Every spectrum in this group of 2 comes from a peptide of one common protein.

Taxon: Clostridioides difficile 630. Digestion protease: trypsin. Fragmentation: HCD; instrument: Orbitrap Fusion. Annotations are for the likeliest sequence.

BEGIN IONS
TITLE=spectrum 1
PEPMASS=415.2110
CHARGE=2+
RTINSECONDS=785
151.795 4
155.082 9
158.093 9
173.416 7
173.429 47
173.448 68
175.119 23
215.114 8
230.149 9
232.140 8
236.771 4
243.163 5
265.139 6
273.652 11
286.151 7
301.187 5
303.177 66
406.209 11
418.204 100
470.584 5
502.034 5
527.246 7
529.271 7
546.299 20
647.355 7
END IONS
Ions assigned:
175.119 → y1+
232.140 → y2+
303.177 → y3+
418.204 → y4+
546.299 → y5+
273.652 → y5++
527.246 → b5+
158.093 → y1-NH3+
215.114 → y2-NH3+
286.151 → y3-NH3+
529.271 → y5-NH3+
265.139 → y5-NH3++
155.082 → a2+
406.209 → p-H2O++
230.149 → internal TK
301.187 → internal ATK
Likeliest peptide: [Gln->pyro-Glu]-QATKDAGR 99%

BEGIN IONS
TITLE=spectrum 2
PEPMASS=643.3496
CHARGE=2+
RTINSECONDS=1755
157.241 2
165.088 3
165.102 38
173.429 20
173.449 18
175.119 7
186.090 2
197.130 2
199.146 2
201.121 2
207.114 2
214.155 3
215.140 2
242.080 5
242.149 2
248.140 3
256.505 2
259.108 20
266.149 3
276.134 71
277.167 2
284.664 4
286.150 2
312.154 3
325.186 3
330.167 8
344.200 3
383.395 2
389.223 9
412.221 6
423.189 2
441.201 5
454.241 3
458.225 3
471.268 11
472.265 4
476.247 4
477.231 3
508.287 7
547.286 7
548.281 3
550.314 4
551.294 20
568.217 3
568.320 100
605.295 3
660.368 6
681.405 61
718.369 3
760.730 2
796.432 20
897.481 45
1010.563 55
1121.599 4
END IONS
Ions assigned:
175.119 → y1+
471.268 → y4+
568.320 → y5+
284.664 → y5++
681.405 → y6+
796.432 → y7+
897.481 → y8+
1010.563 → y9+
276.134 → b2+
389.223 → b3+
605.295 → b5+
286.150 → y2-NH3+
454.241 → y4-NH3+
551.294 → y5-NH3+
1121.599 → y10-NH3+
259.108 → b2-NH3+
248.140 → a2+
197.130 → internal LT-H2O
214.155 → internal QL-CO
215.140 → internal LT
242.149 → internal QL
266.149 → internal PPA
312.154 → internal LTD-H2O
330.167 → internal LTD
458.225 → internal QLTD
Likeliest peptide: FQLTDIPPAQR 99%

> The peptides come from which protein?
Chaperone protein DnaK (dnaK, Q182E8).

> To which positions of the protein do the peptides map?
QATKDAGR (128-135), FQLTDIPPAQR (429-439).

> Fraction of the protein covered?
3% of the sequence (19 out of 615 residues).